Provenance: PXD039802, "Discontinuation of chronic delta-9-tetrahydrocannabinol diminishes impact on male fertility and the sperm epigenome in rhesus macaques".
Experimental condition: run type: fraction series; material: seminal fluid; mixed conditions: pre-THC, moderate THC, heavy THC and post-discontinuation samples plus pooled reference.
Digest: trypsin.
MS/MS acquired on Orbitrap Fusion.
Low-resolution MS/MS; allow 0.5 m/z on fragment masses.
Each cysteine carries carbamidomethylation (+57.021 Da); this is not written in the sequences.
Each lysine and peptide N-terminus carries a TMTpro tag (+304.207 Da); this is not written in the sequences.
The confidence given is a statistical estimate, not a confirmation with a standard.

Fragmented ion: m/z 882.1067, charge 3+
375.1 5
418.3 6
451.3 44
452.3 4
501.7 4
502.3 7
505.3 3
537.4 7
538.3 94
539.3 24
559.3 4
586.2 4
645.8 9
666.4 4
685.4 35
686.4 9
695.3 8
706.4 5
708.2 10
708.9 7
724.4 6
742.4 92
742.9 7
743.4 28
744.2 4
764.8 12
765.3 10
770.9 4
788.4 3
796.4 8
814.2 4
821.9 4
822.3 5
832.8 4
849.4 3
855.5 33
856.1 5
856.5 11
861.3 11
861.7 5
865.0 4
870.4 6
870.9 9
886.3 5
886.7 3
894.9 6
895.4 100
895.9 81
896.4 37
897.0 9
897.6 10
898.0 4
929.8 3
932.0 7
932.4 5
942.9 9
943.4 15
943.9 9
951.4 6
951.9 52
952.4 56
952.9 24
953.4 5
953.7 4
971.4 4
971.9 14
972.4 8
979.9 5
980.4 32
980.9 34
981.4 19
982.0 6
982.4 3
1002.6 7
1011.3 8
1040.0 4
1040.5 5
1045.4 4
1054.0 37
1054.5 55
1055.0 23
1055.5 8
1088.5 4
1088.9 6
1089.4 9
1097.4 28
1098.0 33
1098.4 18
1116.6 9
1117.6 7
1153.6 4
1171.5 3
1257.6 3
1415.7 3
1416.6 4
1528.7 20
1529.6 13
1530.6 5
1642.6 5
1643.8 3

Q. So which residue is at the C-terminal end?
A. K, that is, lysine.

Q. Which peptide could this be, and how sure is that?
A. {"LSCMTNCEDINFLGFSK": "99%"}

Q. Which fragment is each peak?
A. 418.3 [b1]; 451.3 [y1]; 452.3 [y1 isotope]; 505.3 [b2]; 538.3 [y2]; 539.3 [y2 isotope]; 685.4 [y3]; 686.4 [y3 isotope]; 708.2 [b9(2+)]; 724.4 [y4-H2O]; 742.4 [y4]; 764.8 [b10(2+)]; 796.4 [b4]; 821.9 [b11(2+)]; 855.5 [y5]; 886.3 [b12-H2O(2+)]; 895.4 [b12(2+)]; 942.9 [b13-H2O(2+)]; 952.4 [b13(2+)]; 971.9 [b14-H2O(2+) or b14-NH3(2+)]; 980.9 [b14(2+)]; 1002.6 [y6]; 1054.5 [b15(2+)]; 1088.5 [b16-H2O(2+)]; 1098.0 [b16(2+)]; 1116.6 [y7]; 1117.6 [y7 isotope]; 1153.6 [b7-H2O]; 1171.5 [b7]; 1415.7 [b9]; 1528.7 [b10]; 1529.6 [b10 isotope]; 1642.6 [b11]; 1643.8 [b11 isotope]

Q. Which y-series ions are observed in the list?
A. y1, y2, y3, y4, y5, y6 and y7.

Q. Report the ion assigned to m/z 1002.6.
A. The peak at m/z 1002.6 is the ion y6, which here means the last 6 residues (FLGFSK), charge 1+.

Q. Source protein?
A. Prostate and testis expressed 2 (PATE2, A0A1D5QFY0), residues 95 to 111 (other genes whose proteins hold it: 1).